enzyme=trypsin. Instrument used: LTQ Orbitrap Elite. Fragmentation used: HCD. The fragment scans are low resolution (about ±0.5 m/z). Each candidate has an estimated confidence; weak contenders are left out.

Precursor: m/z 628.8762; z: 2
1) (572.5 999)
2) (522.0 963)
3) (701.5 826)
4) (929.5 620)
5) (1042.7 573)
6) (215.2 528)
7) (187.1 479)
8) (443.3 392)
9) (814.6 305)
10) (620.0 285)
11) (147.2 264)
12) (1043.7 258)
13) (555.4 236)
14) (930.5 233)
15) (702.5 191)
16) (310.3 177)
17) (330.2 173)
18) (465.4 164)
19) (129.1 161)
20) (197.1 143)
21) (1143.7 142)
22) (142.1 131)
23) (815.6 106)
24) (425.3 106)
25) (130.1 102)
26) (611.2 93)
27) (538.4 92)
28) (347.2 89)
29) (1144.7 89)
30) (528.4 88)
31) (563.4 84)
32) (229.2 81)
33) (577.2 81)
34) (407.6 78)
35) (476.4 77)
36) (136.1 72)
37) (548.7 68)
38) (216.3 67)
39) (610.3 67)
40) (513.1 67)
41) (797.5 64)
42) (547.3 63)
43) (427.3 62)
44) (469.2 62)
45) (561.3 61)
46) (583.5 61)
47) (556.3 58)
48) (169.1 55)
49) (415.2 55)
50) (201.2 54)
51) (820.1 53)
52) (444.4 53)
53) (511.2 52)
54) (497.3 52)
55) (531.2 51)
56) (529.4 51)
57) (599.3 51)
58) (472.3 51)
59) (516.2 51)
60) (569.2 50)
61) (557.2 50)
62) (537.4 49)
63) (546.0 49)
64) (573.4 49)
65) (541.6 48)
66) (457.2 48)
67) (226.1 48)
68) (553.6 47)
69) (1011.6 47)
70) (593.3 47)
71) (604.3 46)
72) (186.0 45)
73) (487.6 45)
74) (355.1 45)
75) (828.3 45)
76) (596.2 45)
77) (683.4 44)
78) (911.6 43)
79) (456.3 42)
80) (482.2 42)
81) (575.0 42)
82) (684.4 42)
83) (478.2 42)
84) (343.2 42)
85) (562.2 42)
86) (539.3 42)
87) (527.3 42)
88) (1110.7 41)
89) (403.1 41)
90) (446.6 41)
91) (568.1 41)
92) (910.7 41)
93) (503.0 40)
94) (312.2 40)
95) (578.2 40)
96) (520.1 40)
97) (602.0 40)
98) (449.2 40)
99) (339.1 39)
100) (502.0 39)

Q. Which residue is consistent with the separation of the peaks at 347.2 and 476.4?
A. Gap of 129.2 observed, consistent with residue mass 129.0 for glutamate (E).

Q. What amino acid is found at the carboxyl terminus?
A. K = lysine.

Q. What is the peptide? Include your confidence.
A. ITIDLPKETVK
Probability correct: 99%

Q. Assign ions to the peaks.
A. 147.2 [y1] | 347.2 [y3] | 476.4 [y4] | 604.3 [y5] | 701.5 [y6] | 814.6 [y7] | 929.5 [y8] | 465.4 [y8(2+)] | 1042.7 [y9] | 522.0 [y9(2+)] | 1143.7 [y10] | 572.5 [y10(2+)] | 215.2 [b2] | 443.3 [b4] | 910.7 [b8] | 1011.6 [b9] | 1110.7 [b10] | 129.1 [y1-H2O] | 229.2 [y2-NH3] | 330.2 [y3-NH3] | 683.4 [y6-H2O] | 911.6 [y8-H2O] | 563.4 [y10-H2O(2+)] | 197.1 [b2-H2O] | 310.3 [b3-H2O] | 425.3 [b4-H2O] | 538.4 [b5-H2O] | 187.1 [a2] | 415.2 [a4] | 528.4 [a5] | 620.0 [precursor-H2O(2+)] | 444.4 [b4 M+1] | 539.3 [b5-H2O M+1] | 702.5 [y6 M+1] | 815.6 [y7 M+1] | 930.5 [y8 M+1] | 1043.7 [y9 M+1] | 1144.7 [y10 M+1]

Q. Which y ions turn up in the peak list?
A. y1, y3, y4, y5, y6, y7, y8, y9 and y10.